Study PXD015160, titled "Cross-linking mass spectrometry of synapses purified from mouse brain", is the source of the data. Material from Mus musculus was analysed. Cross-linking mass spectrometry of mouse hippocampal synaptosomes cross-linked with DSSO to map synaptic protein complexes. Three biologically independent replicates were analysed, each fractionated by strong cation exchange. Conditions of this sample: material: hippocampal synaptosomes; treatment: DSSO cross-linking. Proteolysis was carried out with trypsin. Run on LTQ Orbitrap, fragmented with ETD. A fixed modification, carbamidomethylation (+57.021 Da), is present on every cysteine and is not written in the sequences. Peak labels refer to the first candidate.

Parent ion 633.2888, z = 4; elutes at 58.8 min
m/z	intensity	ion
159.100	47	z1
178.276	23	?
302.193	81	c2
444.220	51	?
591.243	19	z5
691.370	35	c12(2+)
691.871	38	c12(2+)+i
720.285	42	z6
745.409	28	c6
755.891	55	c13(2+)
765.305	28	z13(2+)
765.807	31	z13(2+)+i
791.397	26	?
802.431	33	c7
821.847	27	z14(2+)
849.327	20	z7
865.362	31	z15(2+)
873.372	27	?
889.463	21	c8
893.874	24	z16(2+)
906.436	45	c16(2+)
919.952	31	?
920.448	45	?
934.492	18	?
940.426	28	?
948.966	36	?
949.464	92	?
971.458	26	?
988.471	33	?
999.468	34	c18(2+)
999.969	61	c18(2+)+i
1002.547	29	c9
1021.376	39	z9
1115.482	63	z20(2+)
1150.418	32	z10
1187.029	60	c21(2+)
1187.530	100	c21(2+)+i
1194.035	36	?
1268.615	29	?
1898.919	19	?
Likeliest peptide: QRFPAQGSIEIHEDGEEGCSQR
Confidence: confident, 99%
Formula: C103H160N34O39S
Error: -1.6 ppm
Intensity explained: 66%
Bond coverage: 12 of 21
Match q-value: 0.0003
From protein: Membrane-associated phosphatidylinositol transfer protein 3 (Pitpnm3, Q3UHE1)
Location: 102-123
Organism: Mus musculus
Neutral mass: 2529.126 Da